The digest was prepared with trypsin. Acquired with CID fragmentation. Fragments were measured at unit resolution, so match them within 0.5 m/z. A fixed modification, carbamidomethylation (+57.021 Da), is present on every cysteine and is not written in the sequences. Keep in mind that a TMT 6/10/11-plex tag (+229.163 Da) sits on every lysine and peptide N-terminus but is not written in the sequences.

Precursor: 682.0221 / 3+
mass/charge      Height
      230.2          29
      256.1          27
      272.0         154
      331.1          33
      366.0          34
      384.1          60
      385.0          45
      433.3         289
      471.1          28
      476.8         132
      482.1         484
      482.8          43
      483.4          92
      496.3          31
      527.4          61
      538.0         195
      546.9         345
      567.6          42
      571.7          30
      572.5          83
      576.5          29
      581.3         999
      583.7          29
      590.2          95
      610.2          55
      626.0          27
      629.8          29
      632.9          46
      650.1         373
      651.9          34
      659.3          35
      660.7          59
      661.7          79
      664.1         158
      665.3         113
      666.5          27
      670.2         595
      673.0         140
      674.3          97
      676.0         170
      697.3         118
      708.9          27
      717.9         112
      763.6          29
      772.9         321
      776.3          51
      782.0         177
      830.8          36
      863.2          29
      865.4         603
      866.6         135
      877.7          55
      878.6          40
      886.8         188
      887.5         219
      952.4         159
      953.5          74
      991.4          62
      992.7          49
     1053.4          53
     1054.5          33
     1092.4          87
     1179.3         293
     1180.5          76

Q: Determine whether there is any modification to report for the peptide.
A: No, nothing to report.

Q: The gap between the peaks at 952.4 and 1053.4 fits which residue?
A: For a gap of 101.0, the match is threonine (T), with residue mass 101.0.

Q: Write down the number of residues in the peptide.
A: Residue count: 18.

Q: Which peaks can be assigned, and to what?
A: 272.0 y2, 331.1 b1, 433.3 y8 2+, 476.8 y9 2+, 482.1 y4, 527.4 y10 2+, 546.9 b9 2+, 581.3 b10-H2O 2+, 590.2 b10 2+, 610.2 y5, 629.8 b11-H2O 2+, 674.3 b12 2+, 676.0 parent-H2O 3+, 697.3 y6, 717.9 b13 2+, 772.9 b14-H2O 2+, 776.3 b6, 782.0 b14 2+, 863.2 b7, 865.4 y8, 866.6 y8 isotope, 886.8 b16 2+, 952.4 y9, 953.5 y9 isotope, 991.4 b8, 1053.4 y10, 1054.5 y10 isotope, 1092.4 b9, 1179.3 b10, 1180.5 b10 isotope

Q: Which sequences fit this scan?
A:
  TPSSSSSQTSPASQPLPR, secure

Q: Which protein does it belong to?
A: Adenomatous polyposis coli protein 2 (APC2, O95996, Homo sapiens), residues 1871 to 1888 (other genes whose proteins hold it: 1).

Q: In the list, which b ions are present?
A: b1, b6, b7, b8, b9, b10, b12, b13, b14 and b16.